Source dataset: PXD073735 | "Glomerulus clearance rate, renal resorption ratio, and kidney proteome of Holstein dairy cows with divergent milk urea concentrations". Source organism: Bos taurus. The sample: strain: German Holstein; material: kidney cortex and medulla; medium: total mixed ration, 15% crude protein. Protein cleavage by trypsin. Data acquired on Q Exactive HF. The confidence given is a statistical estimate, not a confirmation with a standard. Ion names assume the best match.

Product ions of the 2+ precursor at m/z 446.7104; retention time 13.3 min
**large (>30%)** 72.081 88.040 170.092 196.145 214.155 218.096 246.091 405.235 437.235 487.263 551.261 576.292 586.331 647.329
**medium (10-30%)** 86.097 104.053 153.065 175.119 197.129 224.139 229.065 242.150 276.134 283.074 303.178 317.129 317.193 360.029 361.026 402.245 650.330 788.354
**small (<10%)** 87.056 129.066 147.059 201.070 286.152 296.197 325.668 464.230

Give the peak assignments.
Imm-V 72.081, a1 87.056, Imm-M 104.053, y1 175.119, a2 218.096, b2-NH3 229.065, b2 246.091, y2-NH3 286.152, y2 303.178, b3 317.129, y3 402.245, y4 576.292, y5 647.329

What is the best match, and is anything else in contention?
NMAC[Propionamide]VQR
Confidence in the match: 0.98
Probably co-isolated: QIVSM[Oxidation]AAR [z=2] - b2 242.150, y3 317.193, y4 464.230, y5 551.261, y6 650.330